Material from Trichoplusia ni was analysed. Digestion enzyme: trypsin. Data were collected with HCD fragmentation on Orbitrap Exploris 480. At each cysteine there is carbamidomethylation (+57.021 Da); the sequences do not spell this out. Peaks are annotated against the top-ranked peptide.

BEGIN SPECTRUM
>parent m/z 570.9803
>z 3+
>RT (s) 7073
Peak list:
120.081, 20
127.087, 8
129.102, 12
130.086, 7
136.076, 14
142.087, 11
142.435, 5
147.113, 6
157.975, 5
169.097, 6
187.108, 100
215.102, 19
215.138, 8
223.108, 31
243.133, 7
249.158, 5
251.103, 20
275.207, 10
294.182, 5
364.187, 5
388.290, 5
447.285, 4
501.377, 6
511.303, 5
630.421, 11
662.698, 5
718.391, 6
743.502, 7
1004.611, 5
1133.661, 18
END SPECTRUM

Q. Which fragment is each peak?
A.
* 120.081 = imm F
* 129.102 = y1-H2O
* 130.086 = y1-NH3
* 136.076 = imm Y
* 147.113 = y1
* 187.108 = a2
* 215.102 = b2
* 215.138 = internal IE-CO
* 223.108 = internal SY-CO
* 243.133 = internal IE
* 251.103 = internal SY
* 275.207 = y2
* 364.187 = internal SYI
* 388.290 = y3
* 501.377 = y4
* 630.421 = y5
* 743.502 = y6
* 1004.611 = y8
* 1133.661 = y9

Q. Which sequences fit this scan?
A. DVSYIENFIEIIKK - firm, 99%

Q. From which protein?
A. GTP-binding protein 2-like (LOC113508880, A0A7E5X548), residues 74 to 87.